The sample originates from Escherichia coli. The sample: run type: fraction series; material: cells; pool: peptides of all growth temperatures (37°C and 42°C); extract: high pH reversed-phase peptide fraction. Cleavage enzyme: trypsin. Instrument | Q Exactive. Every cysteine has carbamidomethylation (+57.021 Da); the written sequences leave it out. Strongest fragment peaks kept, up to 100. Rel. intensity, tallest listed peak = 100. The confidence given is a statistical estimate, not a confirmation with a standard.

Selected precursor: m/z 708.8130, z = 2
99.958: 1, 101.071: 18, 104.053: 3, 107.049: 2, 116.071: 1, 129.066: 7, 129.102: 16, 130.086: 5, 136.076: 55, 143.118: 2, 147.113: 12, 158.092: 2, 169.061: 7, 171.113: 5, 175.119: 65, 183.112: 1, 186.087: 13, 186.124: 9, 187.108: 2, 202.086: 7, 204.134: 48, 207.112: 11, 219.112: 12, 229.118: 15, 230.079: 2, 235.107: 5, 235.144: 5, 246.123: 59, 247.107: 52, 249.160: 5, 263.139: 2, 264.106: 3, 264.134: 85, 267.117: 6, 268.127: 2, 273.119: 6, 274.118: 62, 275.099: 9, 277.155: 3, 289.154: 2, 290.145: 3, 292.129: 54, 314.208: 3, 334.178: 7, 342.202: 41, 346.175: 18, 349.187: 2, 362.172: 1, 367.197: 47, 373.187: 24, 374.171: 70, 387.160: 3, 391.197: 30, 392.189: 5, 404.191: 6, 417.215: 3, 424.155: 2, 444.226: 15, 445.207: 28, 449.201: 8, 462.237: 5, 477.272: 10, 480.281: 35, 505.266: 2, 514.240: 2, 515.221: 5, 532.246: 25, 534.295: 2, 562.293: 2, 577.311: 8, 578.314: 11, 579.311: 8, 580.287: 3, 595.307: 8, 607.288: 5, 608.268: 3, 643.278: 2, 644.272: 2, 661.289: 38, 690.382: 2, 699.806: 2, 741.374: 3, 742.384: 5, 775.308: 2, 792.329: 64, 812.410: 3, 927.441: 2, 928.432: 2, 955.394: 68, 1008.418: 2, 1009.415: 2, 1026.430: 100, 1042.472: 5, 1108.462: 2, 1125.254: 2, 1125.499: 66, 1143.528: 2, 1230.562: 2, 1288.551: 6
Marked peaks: 175.119 y1 +R | 290.145 y2 +D | 404.191 y3 +N | 532.246 y4 +Q | 661.289 y5 +E | 792.329 y6 +M | 955.394 y7 +Y | 1026.430 y8 +A | 1125.499 y9 +V | 1288.551 y10 +Y | 292.129 b2 +QY | 391.197 b3 +V | 462.237 b4 +A | 158.092 y1-NH3 | 273.119 y2-NH3 | 387.160 y3-NH3 | 514.240 y4-H2O | 515.221 y4-NH3 | 643.278 y5-H2O | 775.308 y6-NH3 | 1008.418 y8-H2O | 1108.462 y9-NH3 | 274.118 b2-H2O | 373.187 b3-H2O | 374.171 b3-NH3 | 444.226 b4-H2O | 445.207 b4-NH3 | 607.288 b5-H2O | 608.268 b5-NH3 | 101.071 a1 | 264.134 a2 | 699.806 prec-H2O++ | 143.118 int. VA-CO | 171.113 int. VA | 207.112 int. AY-CO | 235.107 int. AY | 235.144 int. YV-CO | 263.139 int. YV | 334.178 int. YVA | 424.155 int. YME | 104.053 Imm-M | 136.076 Imm-Y | 1009.415 y8-H2O M+1
Best candidate: QYVAYMEQNDR
Reliability: 0.99
Other possibilities: none
Chemical formula: C60H89N17O21S | Theoretical neutral mass: 1415.6140 Da | Matched intensity: 64% | Backbone bonds with an ion: 10 of 10 | Measured neutral mass: 1415.611 Da | Residues the ladder does not order: none